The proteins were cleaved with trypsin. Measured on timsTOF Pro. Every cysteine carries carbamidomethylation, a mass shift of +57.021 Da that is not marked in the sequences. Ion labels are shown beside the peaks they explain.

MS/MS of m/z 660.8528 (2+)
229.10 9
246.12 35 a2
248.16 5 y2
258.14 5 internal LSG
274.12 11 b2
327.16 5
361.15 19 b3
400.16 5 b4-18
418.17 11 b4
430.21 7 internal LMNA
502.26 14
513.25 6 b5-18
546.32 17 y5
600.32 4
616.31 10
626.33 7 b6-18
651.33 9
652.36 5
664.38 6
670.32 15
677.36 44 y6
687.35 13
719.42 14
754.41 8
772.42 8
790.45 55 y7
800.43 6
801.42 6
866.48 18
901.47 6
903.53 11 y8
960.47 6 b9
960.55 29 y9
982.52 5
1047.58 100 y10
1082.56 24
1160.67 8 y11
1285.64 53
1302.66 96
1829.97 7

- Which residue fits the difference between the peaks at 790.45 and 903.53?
  Gap of 113.08 observed, consistent with residue mass 113.08 for leucine or isoleucine (L/I).

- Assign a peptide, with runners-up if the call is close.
  CLSGLLMNAITK
Assignment confidence: 99%

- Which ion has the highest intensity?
  m/z 1047.58 corresponds to y10, i.e. the last 10 residues (SGLLMNAITK), charge 1+.

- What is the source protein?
  Extracellular matrix protein 1b (A0A8C7LMD5, Oncorhynchus mykiss), residues 512 to 523 (other genes whose proteins hold it: 5).